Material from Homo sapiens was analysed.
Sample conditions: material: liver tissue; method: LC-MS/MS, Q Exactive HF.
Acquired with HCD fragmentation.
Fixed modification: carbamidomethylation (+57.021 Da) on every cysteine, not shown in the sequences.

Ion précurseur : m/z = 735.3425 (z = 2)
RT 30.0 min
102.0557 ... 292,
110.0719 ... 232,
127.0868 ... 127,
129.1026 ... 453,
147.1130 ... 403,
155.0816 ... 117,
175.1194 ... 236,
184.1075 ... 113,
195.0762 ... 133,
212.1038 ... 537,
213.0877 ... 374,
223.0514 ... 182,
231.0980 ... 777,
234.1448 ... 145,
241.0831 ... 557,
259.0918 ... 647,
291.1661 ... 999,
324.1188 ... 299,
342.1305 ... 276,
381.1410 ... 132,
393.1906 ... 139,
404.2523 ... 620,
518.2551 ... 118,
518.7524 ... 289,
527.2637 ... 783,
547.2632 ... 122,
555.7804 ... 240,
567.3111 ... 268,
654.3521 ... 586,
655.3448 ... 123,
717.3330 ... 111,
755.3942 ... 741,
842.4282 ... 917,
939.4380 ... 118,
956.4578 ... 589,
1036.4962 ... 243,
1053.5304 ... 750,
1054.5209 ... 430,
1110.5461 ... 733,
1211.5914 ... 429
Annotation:
* 147.1130 = y1 +K
* 234.1448 = y2 +S
* 291.1661 = y3 +G
* 404.2523 = y4 +L
* 567.3111 = y5 +Y
* 654.3521 = y6 +S
* 755.3942 = y7 +T
* 842.4282 = y8 +S
* 956.4578 = y9 +N
* 1053.5304 = y10 +P
* 527.2637 = y10 2+
* 1110.5461 = y11 +G
* 555.7804 = y11 2+
* 1211.5914 = y12 +T
* 259.0918 = b2 +EE
* 129.1026 = y1-H2O
* 939.4380 = y9-NH3
* 1036.4962 = y10-NH3
* 518.2551 = y10-H2O 2+
* 518.7524 = y10-NH3 2+
* 547.2632 = y11-NH3 2+
* 241.0831 = b2-H2O
* 342.1305 = b3-H2O
* 102.0557 = a1
* 231.0980 = a2
* 127.0868 = internal GP-CO
* 155.0816 = internal GP
* 184.1075 = internal PN-CO
* 212.1038 = internal PN
Putative IDs:
#1 EETGPNSTSYLGSK (confidence 99%)
Modifications: none | Calculated mass: 1468.6682 Da | From protein: Malonyl-CoA decarboxylase, mitochondrial (MLYCD, O95822) | Position in protein: 459-472 | Species: Homo sapiens